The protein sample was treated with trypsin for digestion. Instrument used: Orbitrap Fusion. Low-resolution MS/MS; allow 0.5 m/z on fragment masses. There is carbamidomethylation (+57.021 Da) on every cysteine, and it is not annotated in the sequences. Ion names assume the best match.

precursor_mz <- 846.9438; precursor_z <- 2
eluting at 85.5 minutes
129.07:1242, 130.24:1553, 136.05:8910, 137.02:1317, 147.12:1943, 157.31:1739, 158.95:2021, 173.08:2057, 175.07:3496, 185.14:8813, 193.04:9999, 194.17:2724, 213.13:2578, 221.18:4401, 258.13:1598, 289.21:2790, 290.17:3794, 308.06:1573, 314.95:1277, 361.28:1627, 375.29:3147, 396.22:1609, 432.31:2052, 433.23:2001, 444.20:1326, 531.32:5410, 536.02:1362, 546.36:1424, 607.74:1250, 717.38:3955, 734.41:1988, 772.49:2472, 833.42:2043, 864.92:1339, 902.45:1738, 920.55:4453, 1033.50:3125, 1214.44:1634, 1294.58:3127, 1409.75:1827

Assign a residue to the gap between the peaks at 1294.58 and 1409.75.
Taking the difference yields 115.17, in agreement with aspartate (D), residue mass 115.03.

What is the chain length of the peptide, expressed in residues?
16 residues.

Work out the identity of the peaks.
ion	m/z
y1	175.07
y3	375.29
y6	734.41
y7	833.42
y8	920.55
y9	1033.50
y12	1294.58
y13	1409.75
b2	185.14
y6-NH3	717.38
y8-H2O	902.45
a2 or y1-H2O	157.31

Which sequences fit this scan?
1. IAVDGGFLSVTEETVR 0.99

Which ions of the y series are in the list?
y1, y3, y6, y7, y8, y9, y12 and y13.